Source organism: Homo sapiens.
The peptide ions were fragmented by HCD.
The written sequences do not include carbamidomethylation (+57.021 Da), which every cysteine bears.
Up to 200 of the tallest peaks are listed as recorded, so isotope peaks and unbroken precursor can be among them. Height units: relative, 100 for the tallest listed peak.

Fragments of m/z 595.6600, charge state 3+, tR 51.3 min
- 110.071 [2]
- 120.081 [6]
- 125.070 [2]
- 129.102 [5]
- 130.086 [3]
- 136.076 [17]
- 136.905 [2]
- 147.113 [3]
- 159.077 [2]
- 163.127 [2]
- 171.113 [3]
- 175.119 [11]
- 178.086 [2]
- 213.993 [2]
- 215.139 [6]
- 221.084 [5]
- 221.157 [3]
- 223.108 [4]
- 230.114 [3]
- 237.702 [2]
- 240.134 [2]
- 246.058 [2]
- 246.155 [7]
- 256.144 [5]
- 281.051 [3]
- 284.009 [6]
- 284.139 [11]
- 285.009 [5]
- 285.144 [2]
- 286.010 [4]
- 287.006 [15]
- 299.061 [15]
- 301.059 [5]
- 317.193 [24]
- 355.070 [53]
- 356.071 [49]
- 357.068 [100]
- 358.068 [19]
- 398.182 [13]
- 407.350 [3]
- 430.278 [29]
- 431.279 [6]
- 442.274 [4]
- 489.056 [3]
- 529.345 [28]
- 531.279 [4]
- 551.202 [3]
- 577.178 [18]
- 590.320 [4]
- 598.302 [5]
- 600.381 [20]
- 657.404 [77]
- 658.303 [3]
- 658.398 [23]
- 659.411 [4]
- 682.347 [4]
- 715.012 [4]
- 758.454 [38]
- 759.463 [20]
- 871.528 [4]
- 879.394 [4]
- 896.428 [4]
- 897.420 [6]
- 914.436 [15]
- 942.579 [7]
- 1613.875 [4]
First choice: PWNSITSGALTGAVLAAR
Posterior probability: 0.99
Alternative assignments: n/a
Chemical formula: C79H129N23O24
Theoretical neutral mass: 1783.9581 Da
Precursor mass error: +0.0 ppm
Explained intensity: 45%
Protein match: Mitochondrial import inner membrane translocase subunit Tim17-B (TIMM17B, O60830)
Taxon: Homo sapiens
Order not fixed by the main ion series: P1-W2, S4-I5, T6-G8
Annotation:
ion	m/z
y7	657.40
y8	758.45
y4	430.28
y5	529.35
y3	317.19
y6	600.38
y8 M+1	759.46
b9	914.44
b3	398.18
y1	175.12
b2	284.14
y2	246.16
y10	942.58
b9-NH3	897.42
y4 M+1	431.28
internal-IT	215.14
b5	598.30
a2	256.14
y9	871.53
b9-H2O	896.43
internal-AV	171.11
internal-TGA	230.11
b2 M+1	285.14
internal-TG	159.08